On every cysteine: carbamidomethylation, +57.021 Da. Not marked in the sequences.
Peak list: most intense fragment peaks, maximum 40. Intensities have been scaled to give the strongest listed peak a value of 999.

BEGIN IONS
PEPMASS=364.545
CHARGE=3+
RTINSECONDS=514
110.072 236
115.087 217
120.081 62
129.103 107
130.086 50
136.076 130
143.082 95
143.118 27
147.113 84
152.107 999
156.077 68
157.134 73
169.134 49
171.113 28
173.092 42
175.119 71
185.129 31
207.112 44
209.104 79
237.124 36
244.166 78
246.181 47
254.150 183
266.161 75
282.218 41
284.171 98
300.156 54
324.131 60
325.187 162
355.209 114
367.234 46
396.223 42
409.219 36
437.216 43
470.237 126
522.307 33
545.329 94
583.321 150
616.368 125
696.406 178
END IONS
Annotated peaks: y1 +K 147.113 | y2 +H 284.171 | y3 +A 355.209 | y4 +D 470.237 | y5 +L 583.321 | y6 +L 696.406 | b2 +AA 143.082 | b4 +GK[Crotonyl] 396.223 | y1-H2O 129.103 | y1-NH3 130.086 | y2-H2O 266.161 | a2 115.087 | int. LDA 300.156 | int. DAH 324.131 | int. AGK[Crotonyl] 325.187 | int. GK[Crotonyl]L 367.234 | int. LDAH 437.216 | imm. H 110.072
Candidate: AAGK[Crotonyl]LLDAHK
Chance of being right: 99%
Modified residues: crotonylation on K4; Chemical formula: C49H82N14O14; Theoretical neutral mass: 1090.6135 Da; Intensity explained: 45%; Cleavages seen: 7 of 9; Measured neutral mass: 1090.613 Da; Residues whose order the peaks leave open: G3-K4

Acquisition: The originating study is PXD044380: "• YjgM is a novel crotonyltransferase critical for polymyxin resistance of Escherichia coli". The sample under study is from Escherichia coli. Protein cleavage by trypsin. Data were collected with HCD fragmentation on Q Exactive.